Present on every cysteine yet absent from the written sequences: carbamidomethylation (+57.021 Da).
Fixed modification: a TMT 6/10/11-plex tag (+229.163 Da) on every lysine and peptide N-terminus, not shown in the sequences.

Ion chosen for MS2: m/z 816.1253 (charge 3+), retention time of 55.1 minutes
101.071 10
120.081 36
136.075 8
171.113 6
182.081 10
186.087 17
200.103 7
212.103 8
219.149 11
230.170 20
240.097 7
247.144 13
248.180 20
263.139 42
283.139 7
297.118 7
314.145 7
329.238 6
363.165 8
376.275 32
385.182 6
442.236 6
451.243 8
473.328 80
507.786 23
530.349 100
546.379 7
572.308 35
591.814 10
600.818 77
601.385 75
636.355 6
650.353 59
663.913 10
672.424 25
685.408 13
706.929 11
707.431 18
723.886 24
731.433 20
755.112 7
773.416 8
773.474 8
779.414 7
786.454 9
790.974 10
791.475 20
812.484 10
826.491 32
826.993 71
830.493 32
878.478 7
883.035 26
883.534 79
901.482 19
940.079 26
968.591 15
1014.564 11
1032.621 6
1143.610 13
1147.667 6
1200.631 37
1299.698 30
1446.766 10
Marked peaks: [(376.275, "y1 +K"), (473.328, "y2 +P"), (530.349, "y3 +G"), (601.385, "y4 +A"), (672.424, "y5 +A"), (773.474, "y6 +T"), (830.493, "y7 +G"), (1147.667, "y10 +FVA"), (685.408, "b5"), (786.454, "b6 +T"), (901.482, "b7 +D"), (1014.564, "b8 +L"), (1143.610, "b9 +E"), (1200.631, "b10 +G"), (1299.698, "b11 +V"), (1446.766, "b12 +F"), (812.484, "y7-H2O"), (171.113, "VA internal"), (200.103, "AAG internal"), (219.149, "VF-CO internal"), (247.144, "VF internal"), (120.081, "imm F"), (230.170, "whole tag")]
Candidates:
1. TGPSLTDLEGVFVAGTAAGPK (prob. 0.99)
Calculated mass: 2445.3521 Da; Error: +0.8 ppm; Bond coverage: 15 of 20; Source protein: CoB--CoM heterodisulfide reductase iron-sulfur subunit A family protein (DQK91_16370, A0A6P1ZHA7); Taxon: Oceanidesulfovibrio marinus; Precursor neutral mass: 2445.354 Da; Order not fixed by the main ion series: T1-L5, V13-A14

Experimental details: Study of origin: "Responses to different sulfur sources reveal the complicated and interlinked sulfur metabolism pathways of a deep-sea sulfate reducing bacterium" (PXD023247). The sample comes from Oceanidesulfovibrio marinus. enzyme=trypsin. Instrument used: Q Exactive Plus. Fragmentation used: HCD.